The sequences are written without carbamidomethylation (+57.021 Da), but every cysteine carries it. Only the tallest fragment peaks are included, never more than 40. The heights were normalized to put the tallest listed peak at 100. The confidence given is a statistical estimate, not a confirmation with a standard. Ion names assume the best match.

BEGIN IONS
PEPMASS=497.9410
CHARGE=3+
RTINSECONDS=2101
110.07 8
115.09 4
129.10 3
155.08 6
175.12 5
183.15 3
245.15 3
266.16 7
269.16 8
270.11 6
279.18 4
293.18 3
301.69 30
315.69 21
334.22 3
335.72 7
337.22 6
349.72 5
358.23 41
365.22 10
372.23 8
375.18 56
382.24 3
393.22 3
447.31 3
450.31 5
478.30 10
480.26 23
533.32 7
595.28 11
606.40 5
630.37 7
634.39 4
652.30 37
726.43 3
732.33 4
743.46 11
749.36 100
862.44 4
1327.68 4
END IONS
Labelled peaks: 749.36 (y7), 375.18 (y7(2+)), 652.30 (y6), 480.26 (y4), 315.69 (b6(2+)), 595.28 (y5), 743.46 (b7), 478.30 (int PGPLL), 365.22 (int PGPL), 372.23 (b7(2+)), 110.07 (imm H), 266.16 (b2), 630.37 (b6), 155.08 (int PG), 270.11 (int PGD), 175.12 (y1), 862.44 (y8), 732.33 (y7-17), 393.22 (y3), 726.43 (b7-17)
Peptide: HKPGPLLPGDSAFR (99%)
Modified residues: none; Formula: C68H106N20O18; Calculated monoisotopic mass: 1490.7994 Da; Share of listed intensity explained: 69%; Cleavages seen: 8 of 13; Organism: Homo sapiens; Measured neutral mass: 1490.801 Da

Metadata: Taxon: Homo sapiens. Fragmented by HCD.